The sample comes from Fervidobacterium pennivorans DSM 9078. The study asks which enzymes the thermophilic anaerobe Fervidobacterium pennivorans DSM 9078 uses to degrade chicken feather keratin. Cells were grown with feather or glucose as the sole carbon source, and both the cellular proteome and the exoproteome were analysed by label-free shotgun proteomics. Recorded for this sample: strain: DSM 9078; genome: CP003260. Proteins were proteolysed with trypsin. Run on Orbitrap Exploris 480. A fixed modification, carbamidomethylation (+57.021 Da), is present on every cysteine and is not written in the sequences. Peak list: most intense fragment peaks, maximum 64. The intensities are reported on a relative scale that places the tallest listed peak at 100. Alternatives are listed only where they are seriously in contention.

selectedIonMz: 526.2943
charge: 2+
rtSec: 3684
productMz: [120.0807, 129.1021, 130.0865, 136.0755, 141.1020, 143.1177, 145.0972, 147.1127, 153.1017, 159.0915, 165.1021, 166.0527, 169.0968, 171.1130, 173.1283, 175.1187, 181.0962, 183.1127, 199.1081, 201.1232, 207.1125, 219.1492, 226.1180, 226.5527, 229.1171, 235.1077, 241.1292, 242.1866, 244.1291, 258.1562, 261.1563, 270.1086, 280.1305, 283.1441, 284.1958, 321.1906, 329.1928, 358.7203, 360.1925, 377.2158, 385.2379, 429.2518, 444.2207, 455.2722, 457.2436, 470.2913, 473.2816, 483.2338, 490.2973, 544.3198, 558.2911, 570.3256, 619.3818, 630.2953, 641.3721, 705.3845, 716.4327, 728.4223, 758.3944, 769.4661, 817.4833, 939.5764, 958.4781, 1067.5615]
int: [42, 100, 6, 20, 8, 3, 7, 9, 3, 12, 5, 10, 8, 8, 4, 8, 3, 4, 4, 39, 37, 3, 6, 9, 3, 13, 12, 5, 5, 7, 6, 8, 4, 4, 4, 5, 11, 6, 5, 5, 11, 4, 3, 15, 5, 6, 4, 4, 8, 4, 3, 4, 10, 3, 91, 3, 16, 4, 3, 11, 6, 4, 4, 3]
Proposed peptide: SFTPPYVIK 98%
Mods: none
Theoretical neutral mass: 1050.5750 Da
Error: -0.9 ppm
Explained intensity: 41%
From protein: phosphoribosylamine--glycine ligase (Ferpe_1968, H9UES3)
Protein's organism: Fervidobacterium pennivorans
Neutral mass: 1050.574 Da
Order taken from the database: S1-F2, P5-I8
Matched peaks: imm F = 120.0807, y1-H2O = 129.1021, y1-NH3 = 130.0865, imm Y = 136.0755, y1 = 147.1127, a2 = 207.1125, b2 = 235.1077, y2-H2O = 242.1866, y6^2+ = 358.7203, int. PYV = 360.1925, int. PPYV = 457.2436, int. PPYVI = 570.3256, y5 = 619.3818, y6 = 716.4327, y7 = 817.4833